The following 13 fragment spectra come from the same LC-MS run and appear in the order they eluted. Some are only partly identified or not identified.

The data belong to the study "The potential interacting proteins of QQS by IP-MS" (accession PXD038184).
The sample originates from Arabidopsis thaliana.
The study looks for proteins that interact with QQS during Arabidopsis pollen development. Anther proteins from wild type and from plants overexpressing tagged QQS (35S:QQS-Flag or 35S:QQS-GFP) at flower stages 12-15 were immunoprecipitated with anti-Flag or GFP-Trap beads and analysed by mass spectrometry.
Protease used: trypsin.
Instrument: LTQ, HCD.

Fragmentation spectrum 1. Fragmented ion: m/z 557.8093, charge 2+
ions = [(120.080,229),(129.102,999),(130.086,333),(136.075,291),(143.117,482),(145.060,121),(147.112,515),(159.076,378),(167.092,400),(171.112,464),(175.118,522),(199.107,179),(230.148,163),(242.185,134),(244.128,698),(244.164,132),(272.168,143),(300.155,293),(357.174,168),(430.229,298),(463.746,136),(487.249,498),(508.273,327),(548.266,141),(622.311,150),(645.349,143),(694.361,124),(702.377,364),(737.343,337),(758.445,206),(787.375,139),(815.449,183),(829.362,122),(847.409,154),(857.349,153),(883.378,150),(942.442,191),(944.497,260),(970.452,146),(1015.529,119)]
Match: VAEISKPGE(+57.02)K 0.65; else VAE(+57.02)ISKPGEK 0.05; else something else 0.30
The site of the modification is ambiguous.
Annotated peaks (best match):
y1: 147.112
y4: 487.249
y6: 702.377
y7: 815.449
y8: 944.497
y9: 1015.529
y9 2+: 508.273
b2: 171.112
b3: 300.155
y1-H2O: 129.102
y1-NH3: 130.086
y8-H2O 2+: 463.746
a2: 143.117

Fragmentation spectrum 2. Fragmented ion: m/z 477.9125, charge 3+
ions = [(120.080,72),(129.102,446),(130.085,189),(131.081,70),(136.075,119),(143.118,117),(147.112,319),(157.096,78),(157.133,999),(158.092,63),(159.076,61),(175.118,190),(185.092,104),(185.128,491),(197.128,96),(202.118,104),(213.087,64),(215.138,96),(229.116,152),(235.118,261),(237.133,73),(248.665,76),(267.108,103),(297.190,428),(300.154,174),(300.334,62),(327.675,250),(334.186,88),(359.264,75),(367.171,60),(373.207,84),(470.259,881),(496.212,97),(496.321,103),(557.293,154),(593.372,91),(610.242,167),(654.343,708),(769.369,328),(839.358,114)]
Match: (+57.02)-TAHEIDDPHVIK 0.75; else TAH(+57.02)EIDDPHVIK 0.10; else something else 0.15
The site of the modification is ambiguous.
Annotated peaks (best match):
y1: 147.112
y3: 359.264
y4: 496.321
y4 2+: 248.665
y5: 593.372
y5 2+: 297.190
b1: 159.076
b3: 367.171
b4: 496.212
y1-H2O: 129.102
y1-NH3: 130.085
a1: 131.081
a2: 202.118
internal PHV: 334.186

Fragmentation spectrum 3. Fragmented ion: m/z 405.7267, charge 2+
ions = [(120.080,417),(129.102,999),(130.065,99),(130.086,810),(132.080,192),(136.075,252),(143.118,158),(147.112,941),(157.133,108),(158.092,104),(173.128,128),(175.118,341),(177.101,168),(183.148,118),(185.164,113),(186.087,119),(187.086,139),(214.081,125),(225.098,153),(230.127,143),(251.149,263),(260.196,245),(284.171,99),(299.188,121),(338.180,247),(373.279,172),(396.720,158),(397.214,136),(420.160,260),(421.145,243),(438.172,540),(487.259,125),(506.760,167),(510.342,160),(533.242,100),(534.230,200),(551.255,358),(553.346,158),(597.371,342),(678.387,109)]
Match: (+27.99)-NASHLLK 0.80; else something else 0.20
Annotated peaks:
y1: 147.112
y2: 260.196
y3: 373.279
y4: 510.342
y5: 597.371
y5 2+: 299.188
b2: 214.081
b4: 438.172
b5: 551.255
y1-H2O: 129.102
y1-NH3: 130.086
b4-H2O: 420.160
b4-NH3: 421.145
b5-H2O: 533.242
b5-NH3: 534.230
a2: 186.087
precursor-H2O 2+: 396.720
precursor-NH3 2+: 397.214
internal SH: 225.098
internal HL: 251.149
internal SHL: 338.180

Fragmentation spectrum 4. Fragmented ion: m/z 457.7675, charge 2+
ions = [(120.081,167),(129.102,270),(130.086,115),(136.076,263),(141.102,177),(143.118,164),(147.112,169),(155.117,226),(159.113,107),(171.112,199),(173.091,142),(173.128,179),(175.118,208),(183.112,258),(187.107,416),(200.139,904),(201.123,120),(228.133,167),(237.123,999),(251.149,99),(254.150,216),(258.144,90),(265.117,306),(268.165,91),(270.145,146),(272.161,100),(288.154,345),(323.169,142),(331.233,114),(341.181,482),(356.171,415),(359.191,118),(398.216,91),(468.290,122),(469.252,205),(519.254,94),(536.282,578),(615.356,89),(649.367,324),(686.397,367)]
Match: NIAFHLAK selected as M+1 0.99
Monoisotopic mass: 912.5181 Da
Annotated peaks:
y1: 147.112
y3: 331.233
y4: 468.290
y5: 615.356
y6: 686.397
b2: 228.133
y1-H2O: 129.102
y1-NH3: 130.086
y2-NH3: 201.123
a2: 200.139
internal AFH: 356.171
internal FHL: 398.216
internal IAFH: 469.252
immonium F: 120.081

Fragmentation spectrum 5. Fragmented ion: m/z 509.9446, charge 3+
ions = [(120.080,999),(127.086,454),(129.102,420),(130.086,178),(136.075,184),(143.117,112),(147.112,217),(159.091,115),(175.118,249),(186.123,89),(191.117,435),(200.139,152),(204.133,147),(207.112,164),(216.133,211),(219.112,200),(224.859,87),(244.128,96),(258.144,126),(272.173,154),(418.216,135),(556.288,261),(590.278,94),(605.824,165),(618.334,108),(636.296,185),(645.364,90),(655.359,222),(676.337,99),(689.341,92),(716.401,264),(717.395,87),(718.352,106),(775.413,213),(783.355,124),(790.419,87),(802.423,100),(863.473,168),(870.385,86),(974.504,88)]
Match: AFVVHELKD(+57.02)DLGK 0.25; else AFVVHELKDD(+57.02)LGK 0.25; else AFVVHE(+57.02)LKDDLGK 0.20; else something else 0.30
The site of the modification is ambiguous.
Annotated peaks (best match):
y1: 147.112
y2: 204.133
y8: 974.504
y9 2+: 556.288
y10 2+: 605.824
y11 2+: 655.359
b2: 219.112
y1-H2O: 129.102
y1-NH3: 130.086
y2-H2O: 186.123
a2: 191.117
immonium F: 120.080

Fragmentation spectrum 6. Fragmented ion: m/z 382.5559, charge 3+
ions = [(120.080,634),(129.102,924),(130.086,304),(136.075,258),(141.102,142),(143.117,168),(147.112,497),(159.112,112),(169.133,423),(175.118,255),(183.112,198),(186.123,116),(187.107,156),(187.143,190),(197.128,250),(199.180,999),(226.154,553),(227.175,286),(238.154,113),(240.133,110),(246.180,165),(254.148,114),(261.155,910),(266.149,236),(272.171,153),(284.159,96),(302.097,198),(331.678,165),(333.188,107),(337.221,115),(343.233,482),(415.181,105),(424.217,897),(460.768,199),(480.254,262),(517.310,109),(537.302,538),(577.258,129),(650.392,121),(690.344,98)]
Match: (+57.02)-FKDEIIPVK 0.50; else FKD(+57.02)EIIPVK 0.10; else FKDE(+57.02)IIPVK 0.10; else something else 0.30
The site of the modification is ambiguous.
Annotated peaks (best match):
y1: 147.112
y2: 246.180
y3: 343.233
b2: 333.188
b4: 577.258
b5: 690.344
y1-H2O: 129.102
y1-NH3: 130.086
immonium F: 120.080

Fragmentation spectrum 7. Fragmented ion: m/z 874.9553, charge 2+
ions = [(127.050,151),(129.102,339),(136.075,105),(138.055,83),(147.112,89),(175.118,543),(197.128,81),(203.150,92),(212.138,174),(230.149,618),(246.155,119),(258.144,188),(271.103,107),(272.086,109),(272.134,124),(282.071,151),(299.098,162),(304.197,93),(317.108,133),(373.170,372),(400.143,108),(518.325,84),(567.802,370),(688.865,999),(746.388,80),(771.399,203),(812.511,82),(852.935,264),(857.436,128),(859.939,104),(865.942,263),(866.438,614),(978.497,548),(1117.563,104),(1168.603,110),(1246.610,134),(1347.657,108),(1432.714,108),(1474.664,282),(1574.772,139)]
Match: (+57.02)-SLDIERPTYTNLNR 0.30; else something else 0.70
Annotated peaks:
y1: 175.118
y8: 978.497
y9 2+: 567.802
y11 2+: 688.865
b2: 258.144
b3: 373.170
b6: 771.399
b11: 1347.657
b13: 1574.772
y2-NH3: 272.134
y9-NH3: 1117.563
y10-NH3: 1246.610
a2: 230.149
precursor-H2O 2+: 865.942
precursor-NH3 2+: 866.438
immonium Y: 136.075

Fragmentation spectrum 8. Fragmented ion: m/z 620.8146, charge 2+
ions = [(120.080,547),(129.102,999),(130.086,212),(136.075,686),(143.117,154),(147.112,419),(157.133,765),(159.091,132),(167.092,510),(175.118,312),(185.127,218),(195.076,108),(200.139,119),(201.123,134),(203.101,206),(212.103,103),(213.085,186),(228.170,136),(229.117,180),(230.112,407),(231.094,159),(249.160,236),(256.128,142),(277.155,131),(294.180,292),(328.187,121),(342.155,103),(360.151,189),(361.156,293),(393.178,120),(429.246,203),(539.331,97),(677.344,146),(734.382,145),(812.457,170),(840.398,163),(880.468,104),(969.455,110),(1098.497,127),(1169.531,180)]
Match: none found

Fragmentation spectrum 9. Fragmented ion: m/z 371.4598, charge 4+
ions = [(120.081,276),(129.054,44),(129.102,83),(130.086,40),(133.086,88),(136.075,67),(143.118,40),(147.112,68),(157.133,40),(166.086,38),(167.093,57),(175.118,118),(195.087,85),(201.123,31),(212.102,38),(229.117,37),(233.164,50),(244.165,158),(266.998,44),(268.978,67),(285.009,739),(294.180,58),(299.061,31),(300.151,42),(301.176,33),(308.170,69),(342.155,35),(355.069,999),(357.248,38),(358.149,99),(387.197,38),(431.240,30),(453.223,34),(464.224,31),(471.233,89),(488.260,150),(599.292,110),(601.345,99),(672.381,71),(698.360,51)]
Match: (+57.02)-LYHLQVALGHFK 0.45; else LYH(+57.02)LQVALGHFK 0.25; else something else 0.30
The site of the modification is ambiguous.
Annotated peaks (best match):
y1: 147.112
y2: 294.180
y3: 431.240
y4: 488.260
y5: 601.345
y5 2+: 301.176
y6: 672.381
b3: 471.233
y1-H2O: 129.102
y1-NH3: 130.086
b3-H2O: 453.223
a1: 143.118
internal LGH: 308.170
internal GHF: 342.155
immonium F: 120.081
immonium Y: 136.075

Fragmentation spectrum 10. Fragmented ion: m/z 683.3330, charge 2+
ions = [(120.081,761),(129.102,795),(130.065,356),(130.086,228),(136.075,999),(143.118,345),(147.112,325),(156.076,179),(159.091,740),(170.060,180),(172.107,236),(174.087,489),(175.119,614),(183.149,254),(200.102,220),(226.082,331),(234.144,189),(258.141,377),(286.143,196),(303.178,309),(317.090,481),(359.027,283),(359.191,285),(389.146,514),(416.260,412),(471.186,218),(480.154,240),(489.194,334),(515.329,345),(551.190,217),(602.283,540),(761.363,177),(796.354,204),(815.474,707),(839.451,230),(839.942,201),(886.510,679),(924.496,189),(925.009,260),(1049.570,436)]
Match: (+27.99)-AGC(+57.02)YASNVVIQR 0.90
Monoisotopic mass: 1364.6507 Da
Error: +0.6 ppm
Annotated peaks:
y1: 175.119
y2: 303.178
y3: 416.260
y4: 515.329
y7: 815.474
y8: 886.510
y9: 1049.570
b3: 317.090
b4: 480.154
b5: 551.190
immonium Y: 136.075

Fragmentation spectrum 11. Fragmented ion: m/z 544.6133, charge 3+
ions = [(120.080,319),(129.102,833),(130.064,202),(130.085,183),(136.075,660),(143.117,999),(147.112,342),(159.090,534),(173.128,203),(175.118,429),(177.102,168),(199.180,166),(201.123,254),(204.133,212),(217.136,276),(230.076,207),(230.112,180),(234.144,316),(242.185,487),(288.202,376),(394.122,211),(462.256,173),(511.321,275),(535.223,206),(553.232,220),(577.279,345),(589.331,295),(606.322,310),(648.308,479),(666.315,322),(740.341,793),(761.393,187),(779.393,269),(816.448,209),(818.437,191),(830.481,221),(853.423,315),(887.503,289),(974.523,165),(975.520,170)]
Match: EQH(+57.02)TLIIYDDLSK 0.35; else (+57.02)-EQHTLIIYDDLSK 0.20; else E(+57.02)QHTLIIYDDLSK 0.15; else something else 0.30
The site of the modification is ambiguous.
Annotated peaks (best match):
y1: 147.112
y2: 234.144
y4: 462.256
y5: 577.279
y6: 740.341
y7: 853.423
b4: 553.232
b5: 666.315
b6: 779.393
y1-H2O: 129.102
y1-NH3: 130.085
b4-H2O: 535.223
b5-H2O: 648.308
b6-H2O: 761.393
a2: 230.112
internal YDD: 394.122
immonium Y: 136.075

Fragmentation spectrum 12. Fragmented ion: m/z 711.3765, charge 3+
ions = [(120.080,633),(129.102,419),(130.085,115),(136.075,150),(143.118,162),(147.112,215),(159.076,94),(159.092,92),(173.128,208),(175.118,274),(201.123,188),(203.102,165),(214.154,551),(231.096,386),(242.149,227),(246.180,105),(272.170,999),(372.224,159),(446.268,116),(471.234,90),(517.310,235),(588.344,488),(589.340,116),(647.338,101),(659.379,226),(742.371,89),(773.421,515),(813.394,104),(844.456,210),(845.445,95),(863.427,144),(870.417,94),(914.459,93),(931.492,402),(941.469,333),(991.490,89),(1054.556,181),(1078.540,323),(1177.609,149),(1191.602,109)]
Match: (+57.02)-ALAGQKDEALFSANAAALASR 0.65; else something else 0.35
Annotated peaks:
y1: 175.118
y4: 446.268
y5: 517.310
y6: 588.344
y7: 659.379
y8: 773.421
y9: 844.456
y10: 931.492
y11: 1078.540
b2: 242.149
b8: 870.417
b9: 941.469
b9 2+: 471.234
b10: 1054.556
y10-NH3: 914.459
a2: 214.154
internal SA: 159.076
immonium F: 120.080

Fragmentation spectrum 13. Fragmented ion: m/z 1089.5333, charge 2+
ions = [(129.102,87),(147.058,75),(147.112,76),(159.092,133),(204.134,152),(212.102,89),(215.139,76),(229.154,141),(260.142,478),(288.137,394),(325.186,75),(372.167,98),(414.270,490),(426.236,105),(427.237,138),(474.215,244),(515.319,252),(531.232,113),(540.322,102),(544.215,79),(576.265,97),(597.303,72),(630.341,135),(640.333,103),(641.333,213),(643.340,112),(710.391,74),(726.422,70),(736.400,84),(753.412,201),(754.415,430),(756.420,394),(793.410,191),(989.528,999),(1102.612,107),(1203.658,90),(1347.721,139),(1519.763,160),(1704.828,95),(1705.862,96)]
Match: C(+71.04)IWGQGDGSTIPVYDTPIGK 0.75; else something else 0.25
Annotated peaks:
y1: 147.112
y2: 204.134
y4: 414.270
y5: 515.319
y6: 630.341
y7: 793.410
y9: 989.528
y10: 1102.612
y11: 1203.658
y13: 1347.721
y15: 1519.763
y17: 1704.828
b2: 288.137
b3: 474.215
b4: 531.232
y1-H2O: 129.102
a1: 147.058
a2: 260.142
internal TI: 215.139
internal WGQ: 372.167
internal PVYDT: 576.265
immonium W: 159.092